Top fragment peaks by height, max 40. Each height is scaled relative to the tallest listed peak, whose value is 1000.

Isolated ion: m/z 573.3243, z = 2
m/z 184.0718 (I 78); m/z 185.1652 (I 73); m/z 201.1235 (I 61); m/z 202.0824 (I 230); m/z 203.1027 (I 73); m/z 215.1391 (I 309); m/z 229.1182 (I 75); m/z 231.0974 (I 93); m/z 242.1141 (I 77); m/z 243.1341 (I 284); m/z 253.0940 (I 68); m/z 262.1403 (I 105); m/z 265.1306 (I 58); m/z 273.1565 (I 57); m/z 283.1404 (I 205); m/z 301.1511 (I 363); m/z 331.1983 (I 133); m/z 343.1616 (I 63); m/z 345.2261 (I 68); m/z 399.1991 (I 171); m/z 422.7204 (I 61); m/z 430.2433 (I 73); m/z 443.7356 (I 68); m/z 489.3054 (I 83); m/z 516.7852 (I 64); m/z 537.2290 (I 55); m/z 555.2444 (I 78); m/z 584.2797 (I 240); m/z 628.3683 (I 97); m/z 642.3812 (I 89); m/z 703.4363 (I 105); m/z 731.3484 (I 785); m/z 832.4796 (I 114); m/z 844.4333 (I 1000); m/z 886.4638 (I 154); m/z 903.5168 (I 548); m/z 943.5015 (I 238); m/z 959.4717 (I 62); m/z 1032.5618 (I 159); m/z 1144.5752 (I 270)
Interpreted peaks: y2 +DK (262.1403), y4 +KV (489.3054), y6 +TI (703.4363), y7 +E (832.4796), y8 +A (903.5168), y9 +E (1032.5618), y9 2+ (516.7852), b2 +IE (243.1341), a2 (215.1391)
Potential peptides:
1. IEAETIKVDK (prob. 0.99)
Mods: none; Calculated mass: 1144.6340 Da; Precursor error: +0.1 ppm; Bonds covered: 6 of 9; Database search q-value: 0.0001; From protein: Nucleoporin NUP82 (NUP82, P40368); Residues: 665-674; Taxon: Saccharomyces cerevisiae

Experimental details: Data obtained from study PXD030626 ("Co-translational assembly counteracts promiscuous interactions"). Biological source: Saccharomyces cerevisiae. Strep-Tactin affinity pull-down eluates reduced (TCEP), alkylated (IAA), S-trap tryptic digestion, OASIS desalting; nano-LC C18 (50 cm) 90 min gradient, data-dependent HCD on Orbitrap Fusion Lumos. Recorded for this sample: material: affinity pull-down eluate. The digestion used trypsin. Instrument = Orbitrap Fusion Lumos. Fragments with a clear isotope pattern were recalculated as singly charged ions.